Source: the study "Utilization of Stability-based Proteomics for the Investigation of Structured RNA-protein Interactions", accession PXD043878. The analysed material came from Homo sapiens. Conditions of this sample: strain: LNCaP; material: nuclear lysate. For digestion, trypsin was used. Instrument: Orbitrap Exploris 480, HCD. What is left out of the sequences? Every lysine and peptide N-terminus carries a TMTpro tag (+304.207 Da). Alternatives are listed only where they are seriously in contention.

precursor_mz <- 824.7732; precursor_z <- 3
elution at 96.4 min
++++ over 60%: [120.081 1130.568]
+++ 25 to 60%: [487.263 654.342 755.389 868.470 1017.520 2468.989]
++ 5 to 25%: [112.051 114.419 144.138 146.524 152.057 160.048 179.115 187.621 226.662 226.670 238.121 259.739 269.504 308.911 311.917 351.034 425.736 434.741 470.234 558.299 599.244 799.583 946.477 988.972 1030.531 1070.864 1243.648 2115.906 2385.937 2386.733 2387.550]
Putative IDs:
1. YADTLFDILVAGSMLAPGGTR [highly likely, 90%]
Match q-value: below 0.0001; Protein's organism: Homo sapiens; Neutral mass: 2471.298 Da; Residues the ladder does not order: Y1-D3, F6-D7, L9-V10, G12-L15, P17-R21
Marked peaks:
b7 1130.568
Imm-F 120.081
b5 868.470
b4 755.389
y5 487.263
y11 1017.520
b3 654.342
y10 946.477
y6 558.299
b8 1243.648
y5-17 470.234